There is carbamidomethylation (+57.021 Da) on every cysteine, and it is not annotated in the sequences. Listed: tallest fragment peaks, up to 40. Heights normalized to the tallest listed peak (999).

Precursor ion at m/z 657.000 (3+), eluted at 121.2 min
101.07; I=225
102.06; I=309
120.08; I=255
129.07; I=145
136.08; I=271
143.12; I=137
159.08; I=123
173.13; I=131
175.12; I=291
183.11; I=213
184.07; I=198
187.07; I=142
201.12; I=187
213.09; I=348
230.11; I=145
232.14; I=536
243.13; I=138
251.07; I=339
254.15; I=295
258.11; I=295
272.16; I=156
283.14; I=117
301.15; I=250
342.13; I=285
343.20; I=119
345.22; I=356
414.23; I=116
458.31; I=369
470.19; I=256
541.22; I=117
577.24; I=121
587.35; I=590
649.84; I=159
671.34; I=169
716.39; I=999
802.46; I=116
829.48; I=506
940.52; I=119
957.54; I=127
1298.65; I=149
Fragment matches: [(175.12, "y1 +R"), (232.14, "y2 +G"), (345.22, "y3 +L"), (458.31, "y4 +L"), (587.35, "y5 +E"), (716.39, "y6 +E"), (829.48, "y7 +L"), (957.54, "y8 +Q"), (1298.65, "y11 +PDE"), (649.84, "y11²⁺"), (201.12, "b2 +LS"), (272.16, "b3 +A"), (343.20, "b4 +A"), (414.23, "b5 +A"), (671.34, "b8 +GEA"), (183.11, "b2-H2O"), (254.15, "b3-H2O"), (173.13, "a2"), (129.07, "int(AG)"), (159.08, "int(SA)"), (187.07, "int(GE)"), (213.09, "int(PD)"), (230.11, "int(SAA)"), (243.13, "int(LE)"), (258.11, "int(EQ)"), (301.15, "int(SAAA)"), (342.13, "int(PDE)"), (470.19, "int(PDEQ)"), (101.07, "Imm-Q"), (102.06, "Imm-E")]
Possible sequences:
#1 LSAAAGEAPDEQLEELLGR - 0.99
Calculated monoisotopic mass: 1967.9800 Da
Matched intensity: 82%
From protein: Uncharacterized protein (D9Q98_009013, A0A9D4YTR0)
Location: 86-104
Protein's organism: Chlorella vulgaris
Neutral mass: 1967.978 Da
Order taken from the database: L1-S2, G6-A8, P9-E11

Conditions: organism=Chlorella vulgaris. Sample conditions: material: whole cells; treatment: spark discharge; extract: pellet; time: directly processed. Proteins were proteolysed with trypsin. The spectra come from Q Exactive, and fragmentation was by HCD.